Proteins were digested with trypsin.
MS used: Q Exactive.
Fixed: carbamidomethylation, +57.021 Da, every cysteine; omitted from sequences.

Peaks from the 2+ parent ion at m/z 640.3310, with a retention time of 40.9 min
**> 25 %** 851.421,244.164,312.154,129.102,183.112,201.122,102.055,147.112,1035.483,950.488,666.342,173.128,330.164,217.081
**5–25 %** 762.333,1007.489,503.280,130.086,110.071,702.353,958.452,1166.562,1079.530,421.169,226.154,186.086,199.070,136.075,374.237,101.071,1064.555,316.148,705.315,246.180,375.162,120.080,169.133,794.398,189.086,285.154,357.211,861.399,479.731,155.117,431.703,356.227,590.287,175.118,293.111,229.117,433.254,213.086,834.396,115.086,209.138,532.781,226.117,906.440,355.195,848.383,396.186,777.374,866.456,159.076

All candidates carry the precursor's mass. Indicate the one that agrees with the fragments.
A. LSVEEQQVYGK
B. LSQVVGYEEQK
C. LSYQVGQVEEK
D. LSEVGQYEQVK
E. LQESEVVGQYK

The answer is LSEVGQYEQVK, option D. Series b and y, matched ions: 5 for A, 4 for B, 4 for C, 13 for D and 2 for E.

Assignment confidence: confident
Ions assigned: 101.071 = immonium Q | 102.055 = immonium E | 129.102 = y1-H2O | 130.086 = y1-NH3 | 136.075 = immonium Y | 147.112 = y1 | 173.128 = a2 | 183.112 = b2-H2O | 186.086 = internal-GQ | 189.086 = internal-SE-CO | 199.070 = internal-SE-H2O | 201.122 = b2 | 217.081 = internal-SE | 229.117 = internal-EV | 246.180 = y2 | 285.154 = internal-VGQ | 293.111 = internal-YE | 312.154 = b3-H2O | 316.148 = internal-SEV | 330.164 = b3 | 356.227 = y3-H2O | 357.211 = y3-NH3 | 374.237 = y3 | 421.169 = internal-QYE | 503.280 = y4 | 666.342 = y5 | 777.374 = b7 | 794.398 = y6 | 834.396 = y7-NH3 | 851.421 = y7 | 950.488 = y8 | 1079.530 = y9 | 1166.562 = y10